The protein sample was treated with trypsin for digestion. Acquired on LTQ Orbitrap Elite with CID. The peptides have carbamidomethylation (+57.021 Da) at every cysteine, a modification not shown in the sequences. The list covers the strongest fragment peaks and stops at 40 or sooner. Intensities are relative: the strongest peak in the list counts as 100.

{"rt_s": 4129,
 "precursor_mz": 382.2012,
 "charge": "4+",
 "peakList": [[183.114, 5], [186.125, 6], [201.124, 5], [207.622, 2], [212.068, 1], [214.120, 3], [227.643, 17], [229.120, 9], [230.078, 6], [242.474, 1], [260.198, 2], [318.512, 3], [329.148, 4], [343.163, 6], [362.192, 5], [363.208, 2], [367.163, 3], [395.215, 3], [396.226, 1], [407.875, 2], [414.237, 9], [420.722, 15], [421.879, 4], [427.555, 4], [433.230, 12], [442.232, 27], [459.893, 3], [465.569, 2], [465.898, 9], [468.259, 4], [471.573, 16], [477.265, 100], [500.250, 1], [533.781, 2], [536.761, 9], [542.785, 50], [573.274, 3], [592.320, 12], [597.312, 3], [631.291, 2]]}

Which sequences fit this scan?
LDNVMLDRDGHIK
Certainty: confident

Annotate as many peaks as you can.
int. NV-CO 186.13; a_2 201.12; int. NV 214.12; y_4^2+ 227.64; b_2 229.12; int. DN 230.08; y_6^3+ 242.47; y_2 260.20; y_8^3+ 318.51; int. DNV 329.15; b_3 343.16; y_9^3+ 362.19; y_6^2+ 363.21; y_10^3+ 395.22; a_4 414.24; y_7^2+ 420.72; y_11^3+ 433.23; b_4 442.23; y_8-H2O^2+ 468.26; y_12^3+ 471.57; y_8^2+ 477.27; int. LDRD 500.25; y_9-H2O^2+ 533.78; b_9^2+ 536.76; y_9^2+ 542.79; b_5 573.27; y_10^2+ 592.32

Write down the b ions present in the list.
b2, b3, b4, b5 and b9.